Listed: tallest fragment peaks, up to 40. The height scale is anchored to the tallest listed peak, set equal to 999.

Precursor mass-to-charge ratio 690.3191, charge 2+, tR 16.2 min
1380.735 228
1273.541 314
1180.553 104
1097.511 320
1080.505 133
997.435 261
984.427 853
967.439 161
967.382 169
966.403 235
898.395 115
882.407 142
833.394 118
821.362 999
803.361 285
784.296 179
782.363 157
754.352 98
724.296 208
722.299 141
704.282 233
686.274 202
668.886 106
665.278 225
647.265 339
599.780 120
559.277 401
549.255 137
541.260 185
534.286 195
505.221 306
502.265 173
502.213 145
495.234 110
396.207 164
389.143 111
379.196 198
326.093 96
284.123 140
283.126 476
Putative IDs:
1. TVDEGYGVYLTY (confidence 99%)
Modifications: none; Molecular formula: C64H90N12O22; Monoisotopic mass: 1378.6293 Da; Precursor error: -4.1 ppm; Intensity explained: 55%; Bonds covered: 6 of 11; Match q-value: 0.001; Precursor neutral mass: 1378.624 Da; Specificity: one end was not made by the enzyme; Residues whose order the peaks leave open: T1-G5, T11-Y12
Annotated peaks:
m/z 821.362: b8
m/z 984.427: b9
m/z 283.126: y2
m/z 559.277: y4
m/z 647.265: b6-18
m/z 1097.511: b10
m/z 803.361: b8-18
m/z 966.403: b9-18
m/z 704.282: b7-18
m/z 665.278: b6
m/z 541.260: y4-18
m/z 396.207: y3
m/z 502.213: b5
m/z 722.299: b7
m/z 1180.553: b11-18

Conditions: The peptides result from digestion with trypsin. Which instrument and fragmentation? timsTOF Pro and CID.